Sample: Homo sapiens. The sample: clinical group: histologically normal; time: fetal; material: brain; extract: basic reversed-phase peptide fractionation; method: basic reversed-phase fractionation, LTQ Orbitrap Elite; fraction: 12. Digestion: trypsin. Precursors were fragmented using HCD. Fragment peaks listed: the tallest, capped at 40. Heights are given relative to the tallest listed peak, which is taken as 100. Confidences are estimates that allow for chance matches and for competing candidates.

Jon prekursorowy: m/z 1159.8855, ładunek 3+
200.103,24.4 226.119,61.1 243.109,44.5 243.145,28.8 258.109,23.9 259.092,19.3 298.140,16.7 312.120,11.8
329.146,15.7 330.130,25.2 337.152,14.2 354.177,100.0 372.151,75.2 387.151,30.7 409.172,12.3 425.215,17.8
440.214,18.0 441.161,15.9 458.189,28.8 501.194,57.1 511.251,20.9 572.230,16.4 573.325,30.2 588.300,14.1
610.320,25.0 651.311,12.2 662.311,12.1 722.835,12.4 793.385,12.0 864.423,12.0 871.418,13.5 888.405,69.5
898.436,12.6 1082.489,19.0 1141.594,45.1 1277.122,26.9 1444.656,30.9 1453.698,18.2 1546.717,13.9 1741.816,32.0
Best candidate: [+43.0058]-AQEEAPQQPEAAAAVTTPVTPAGHGHPEANSNEK
Estimated probability: 0.90
Alternatives: none in contention
PTMs: carbamylation on the N-terminus | Monoisotopic mass: 3476.6193 Da | Precursor error: +4.4 ppm | Matched intensity: 71% | Bond coverage: 10 of 33 | Protein match: Band 4.1-like protein 1 (EPB41L1, Q9H4G0) | Position in protein: 14-47 | Precursor neutral mass: 3476.635 Da
Assignments:
- 354.177: int(PQQ)
- 372.151: b(3)
- 888.405: y(8)
- 226.119: int(PAG)
- 501.194: b(4)
- 243.109: b(2)
- 1741.816: y(17)
- 1444.656: y(14)
- 387.151: int(QEE)
- 458.189: int(QEEA)
- 1277.122: y(26)^2+
- 330.130: int(EEA)
- 511.251: int(PEAAAA)
- 1082.489: y(10)
- 1453.698: y(29)^2+
- 440.214: int(PEAAA)
- 425.215: int(APQQ)
- 298.140: int(EAP)
- 572.230: b(5)
- 871.418: y(17)^2+
- 722.835: y(14)^2+
- 651.311: int(PQQPEA)
- 662.311: y(6)
- 312.120: int(EEA-H2O)